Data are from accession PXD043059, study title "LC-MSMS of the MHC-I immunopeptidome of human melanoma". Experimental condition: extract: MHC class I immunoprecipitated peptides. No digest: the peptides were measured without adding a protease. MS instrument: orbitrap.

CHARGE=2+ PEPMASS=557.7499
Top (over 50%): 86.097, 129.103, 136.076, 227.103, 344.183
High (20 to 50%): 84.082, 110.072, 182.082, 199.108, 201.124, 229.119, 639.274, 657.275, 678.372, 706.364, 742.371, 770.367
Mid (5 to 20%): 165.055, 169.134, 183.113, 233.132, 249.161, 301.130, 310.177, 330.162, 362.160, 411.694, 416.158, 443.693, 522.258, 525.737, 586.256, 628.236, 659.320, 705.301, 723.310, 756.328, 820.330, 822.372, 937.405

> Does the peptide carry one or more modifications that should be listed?
Yes. Modification(s): oxidation on M5.

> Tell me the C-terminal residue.
Y (tyrosine).

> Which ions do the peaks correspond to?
{"182.082": "y1", "310.177": "y2", "586.256": "y4", "723.310": "y5", "362.160": "y5++", "443.693": "y6++", "229.119": "b2", "522.258": "y4-CH4SO", "659.320": "y5-CH4SO", "705.301": "y5-H2O", "330.162": "y5-CH4SO++", "411.694": "y6-CH4SO++", "937.405": "y7-CH4SO", "201.124": "a2", "416.158": "internal DYH", "84.082": "immonium K-NH3", "86.097": "immonium L/I", "110.072": "immonium H", "136.076": "immonium Y"}

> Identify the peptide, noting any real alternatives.
1) LDYHM[Oxidation]EKY	0.99

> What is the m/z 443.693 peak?
The identity of the m/z 443.693 peak is y6++: the last 6 residues (YHMEKY), charge 2+.

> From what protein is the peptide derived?
Arsenite methyltransferase (AS3MT, Q9HBK9), residues 115 to 122.

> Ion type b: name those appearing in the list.
b2.

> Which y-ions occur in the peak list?
y1, y2, y4, y5 and y6.